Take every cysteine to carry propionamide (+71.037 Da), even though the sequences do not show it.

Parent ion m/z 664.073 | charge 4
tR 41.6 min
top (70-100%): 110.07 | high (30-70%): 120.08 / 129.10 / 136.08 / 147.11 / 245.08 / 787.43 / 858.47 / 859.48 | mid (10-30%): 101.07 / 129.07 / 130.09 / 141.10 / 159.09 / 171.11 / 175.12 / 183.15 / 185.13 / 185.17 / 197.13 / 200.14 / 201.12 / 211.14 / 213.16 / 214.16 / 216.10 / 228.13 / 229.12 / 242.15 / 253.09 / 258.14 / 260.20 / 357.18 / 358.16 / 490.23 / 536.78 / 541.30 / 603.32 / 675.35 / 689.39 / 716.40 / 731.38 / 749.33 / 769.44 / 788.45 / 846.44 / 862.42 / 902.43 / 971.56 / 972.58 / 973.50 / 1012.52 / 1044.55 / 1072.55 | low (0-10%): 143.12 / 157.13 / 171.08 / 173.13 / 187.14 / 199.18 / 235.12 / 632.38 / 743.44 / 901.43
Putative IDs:
- TNYDHPSAMDHNLLFQHLQMLK [0.90]
Formula: C117H177N33O34S2
Monoisotopic mass: 2652.2577 Da
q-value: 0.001
Neutral mass: 2652.263 Da
Residues whose order the peaks leave open: T1-N2, Y3-Q16, L18-M20
Peak assignments:
  101.07 imm(Q)
  110.07 imm(H)
  120.08 imm(F)
  129.10 y1-18
  130.09 y1-17
  136.08 imm(Y)
  147.11 y1
  216.10 b2
  260.20 y2
  632.38 y5
  769.44 y6

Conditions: The protease here was trypsin. The experiment used Q Exactive as its mass spectrometer.